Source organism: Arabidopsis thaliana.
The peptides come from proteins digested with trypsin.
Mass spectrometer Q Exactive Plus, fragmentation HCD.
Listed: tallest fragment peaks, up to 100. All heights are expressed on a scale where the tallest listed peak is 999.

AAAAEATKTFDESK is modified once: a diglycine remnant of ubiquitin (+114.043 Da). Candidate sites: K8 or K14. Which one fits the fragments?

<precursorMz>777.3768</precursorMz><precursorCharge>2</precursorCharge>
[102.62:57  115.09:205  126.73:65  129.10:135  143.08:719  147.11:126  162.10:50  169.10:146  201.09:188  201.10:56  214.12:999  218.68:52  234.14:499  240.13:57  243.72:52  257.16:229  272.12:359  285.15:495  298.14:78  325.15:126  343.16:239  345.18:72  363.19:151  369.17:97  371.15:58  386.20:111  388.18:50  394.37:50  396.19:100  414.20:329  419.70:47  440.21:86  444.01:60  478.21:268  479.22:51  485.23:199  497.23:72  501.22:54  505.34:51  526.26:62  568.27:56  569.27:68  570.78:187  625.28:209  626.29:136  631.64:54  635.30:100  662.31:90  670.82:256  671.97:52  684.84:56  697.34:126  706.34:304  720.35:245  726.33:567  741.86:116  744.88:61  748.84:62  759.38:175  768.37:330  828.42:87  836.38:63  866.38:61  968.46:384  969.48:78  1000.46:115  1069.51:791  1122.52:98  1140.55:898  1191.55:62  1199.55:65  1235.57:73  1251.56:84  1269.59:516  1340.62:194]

Site = K8; peptide = AAAAEATK[GG]TFDESK. y2+ at 234.14, y4+ at 478.21 and y6+ at 726.33 will fit K8 but will not fit K14.

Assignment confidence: firm, 99%
What each peak is: 214.12: b3+, 1140.55: y9+, 1069.51: y8+, 143.08: b2+, 726.33: y6+, 1269.59: y10+, 234.14: y2+, 285.15: b4+, 968.46: y7+, 272.12: internal AAE, 768.37: prec-H2O++, 414.20: b5+, 706.34: y12++, 478.21: y4+, 670.82: y11++, 343.16: internal AAAE, 257.16: a4+, 625.28: y5+, 115.09: a2+, 485.23: b6+, 1340.62: y11+, 201.09: internal AE, 570.78: y9++, 363.19: y3+, 626.29: y10-H2O++, 129.10: y1-H2O+, 147.11: y1+, 697.34: y12-H2O++, 741.86: y13++, 386.20: a5+, 396.19: b5-H2O+, 635.30: y10++, 828.42: b8+, 345.18: y3-H2O+, 1191.55: b11+, 568.27: b7-H2O+